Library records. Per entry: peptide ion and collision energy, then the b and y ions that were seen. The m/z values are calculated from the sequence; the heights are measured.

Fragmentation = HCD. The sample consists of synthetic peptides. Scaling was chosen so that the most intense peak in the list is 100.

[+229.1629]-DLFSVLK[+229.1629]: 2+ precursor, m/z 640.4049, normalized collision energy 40
345.197 100 b1
376.276 56 y1
458.281 38 b2
489.360 34 y2
588.428 9 y3
605.350 22 b3
675.460 12 y4
692.382 24 b4
791.450 11 b5
822.529 6 y5
904.534 4 b6
935.613 3 y6

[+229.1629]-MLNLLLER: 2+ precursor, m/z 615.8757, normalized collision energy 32
175.119 100 y1
304.162 6 y2
361.211 31 b1
417.246 6 y3
474.295 16 b2
530.330 8 y4
588.338 33 b3
643.414 7 y5
701.422 63 b4
757.457 17 y6
814.506 75 b5
870.541 34 y7
927.590 40 b6
1056.632 49 b7

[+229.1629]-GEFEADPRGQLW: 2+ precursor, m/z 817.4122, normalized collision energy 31
416.234 3 b2
563.303 1 b3
692.345 5 b4
715.367 1 b11^2+
756.415 100 y6
763.382 3 b5
878.409 91 b6

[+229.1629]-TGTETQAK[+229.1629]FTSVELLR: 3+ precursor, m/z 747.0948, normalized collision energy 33
175.119 100 y1
288.203 6 y2
331.218 23 b1
388.239 8 b2
401.287 44 y3
489.287 8 b3
530.330 8 y4
618.330 26 b4
629.398 4 y5
638.369 58 b8^2+
661.406 13 y9^2+
696.924 18 y10^2+
711.903 27 b9^2+
716.430 11 y6
719.377 14 b5
760.954 8 y11^2+
762.427 23 b10^2+
805.943 15 b11^2+
811.477 27 y12^2+
817.478 15 y7
847.436 10 b6
855.477 14 b12^2+
875.999 3 y13^2+
918.473 5 b7
919.999 70 b13^2+
926.523 5 y14^2+
955.033 25 y15^2+
964.546 16 y8
976.541 33 b14^2+
1033.083 33 b15^2+
1321.804 2 y9

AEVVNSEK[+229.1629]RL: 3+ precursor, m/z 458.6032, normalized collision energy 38
132.102 2 y1
201.087 53 b2
288.203 3 y2
300.155 8 b3
323.234 19 y3^2+
387.755 2 y4^2+
431.271 14 y5^2+
488.293 55 y6^2+
537.827 90 y7^2+
543.803 1 b8^2+
587.361 100 y8^2+
651.883 17 y9^2+
861.536 2 y5
975.578 4 y6

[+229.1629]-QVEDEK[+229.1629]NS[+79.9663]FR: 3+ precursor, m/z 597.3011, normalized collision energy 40
120.081 13 F immonium
175.119 100 y1
322.187 45 y2
358.229 56 b1
457.297 28 b2
586.340 21 b3
594.337 39 b6^2+
651.359 35 b7^2+
701.367 69 b4
830.409 11 b5